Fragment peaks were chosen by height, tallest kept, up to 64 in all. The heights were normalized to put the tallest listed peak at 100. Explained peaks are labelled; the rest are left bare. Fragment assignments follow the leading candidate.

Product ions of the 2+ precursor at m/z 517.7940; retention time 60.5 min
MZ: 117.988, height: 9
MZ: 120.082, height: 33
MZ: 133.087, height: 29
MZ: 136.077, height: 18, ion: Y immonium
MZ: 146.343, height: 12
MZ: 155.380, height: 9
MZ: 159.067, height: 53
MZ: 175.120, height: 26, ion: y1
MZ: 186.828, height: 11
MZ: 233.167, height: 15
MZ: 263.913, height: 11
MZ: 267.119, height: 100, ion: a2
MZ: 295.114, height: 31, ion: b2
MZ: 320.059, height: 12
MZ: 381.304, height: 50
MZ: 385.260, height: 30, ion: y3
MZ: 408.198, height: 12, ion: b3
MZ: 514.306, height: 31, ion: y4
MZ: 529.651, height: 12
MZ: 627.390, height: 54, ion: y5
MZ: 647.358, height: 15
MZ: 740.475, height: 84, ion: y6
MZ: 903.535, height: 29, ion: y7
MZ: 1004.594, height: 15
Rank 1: MYLIEPIR (confidence 0.99)
Modifications: none
Elemental formula: C48H79N11O12S
Theoretical neutral mass: 1033.5630 Da
Matched intensity: 59%
Bond coverage: 6 of 7
Precursor neutral mass: 1033.573 Da

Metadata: The peptides result from digestion with trypsin. The fragmentation method was HCD, and the measurements were made on Orbitrap Fusion.